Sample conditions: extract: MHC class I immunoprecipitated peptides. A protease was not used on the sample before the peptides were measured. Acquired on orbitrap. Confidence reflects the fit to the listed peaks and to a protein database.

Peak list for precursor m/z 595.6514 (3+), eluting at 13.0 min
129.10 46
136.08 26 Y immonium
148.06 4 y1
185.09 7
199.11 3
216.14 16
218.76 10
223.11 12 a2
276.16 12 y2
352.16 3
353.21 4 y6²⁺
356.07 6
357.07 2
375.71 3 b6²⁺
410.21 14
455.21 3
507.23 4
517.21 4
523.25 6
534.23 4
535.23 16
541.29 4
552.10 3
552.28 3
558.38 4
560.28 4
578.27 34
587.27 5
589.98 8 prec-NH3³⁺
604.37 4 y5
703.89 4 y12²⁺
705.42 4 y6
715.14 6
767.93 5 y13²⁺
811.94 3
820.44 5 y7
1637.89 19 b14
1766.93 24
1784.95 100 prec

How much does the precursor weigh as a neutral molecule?
From (m/z − 1.00728) × 3 we get 1783.932 Da.

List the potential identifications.
YSKKDKNTDTLSKKE
Estimated confidence: firm

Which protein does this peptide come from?
Filaggrin (FLG, P20930), residues 18 to 32.

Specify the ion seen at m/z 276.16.
It is y2 at m/z 276.16: the last 2 residues (KE), charge 1+.

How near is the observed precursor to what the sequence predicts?
With a calculated m/z of 595.6511, the error comes to +0.4 ppm.

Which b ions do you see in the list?
b6 and b14.